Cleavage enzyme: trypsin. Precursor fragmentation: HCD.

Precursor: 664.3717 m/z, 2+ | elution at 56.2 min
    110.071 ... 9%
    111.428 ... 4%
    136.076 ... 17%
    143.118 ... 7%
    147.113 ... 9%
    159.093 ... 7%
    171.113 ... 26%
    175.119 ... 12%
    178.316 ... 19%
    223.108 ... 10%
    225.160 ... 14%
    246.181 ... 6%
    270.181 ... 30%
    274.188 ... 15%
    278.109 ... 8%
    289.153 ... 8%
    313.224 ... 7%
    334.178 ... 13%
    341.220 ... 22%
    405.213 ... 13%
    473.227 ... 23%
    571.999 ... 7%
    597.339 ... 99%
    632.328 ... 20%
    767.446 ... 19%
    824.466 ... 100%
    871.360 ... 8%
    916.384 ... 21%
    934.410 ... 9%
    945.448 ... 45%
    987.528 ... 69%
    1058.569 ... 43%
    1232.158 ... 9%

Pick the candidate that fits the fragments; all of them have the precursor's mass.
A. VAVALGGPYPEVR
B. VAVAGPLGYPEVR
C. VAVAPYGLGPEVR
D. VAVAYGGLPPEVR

VAVAYGGLPPEVR, labeled D. Matches (b and y ions) = 7 for A, 7 for B, 7 for C and 10 for D.

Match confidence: 99%
Fragment matches: 136.08 -> imm(Y), 143.12 -> a2, 171.11 -> b2, 175.12 -> y1, 270.18 -> b3, 274.19 -> y2, 313.22 -> a4, 334.18 -> VAY internal, 341.22 -> b4, 405.21 -> AVAY internal, 597.34 -> y5, 767.45 -> y7, 824.47 -> y8, 987.53 -> y9, 1058.57 -> y10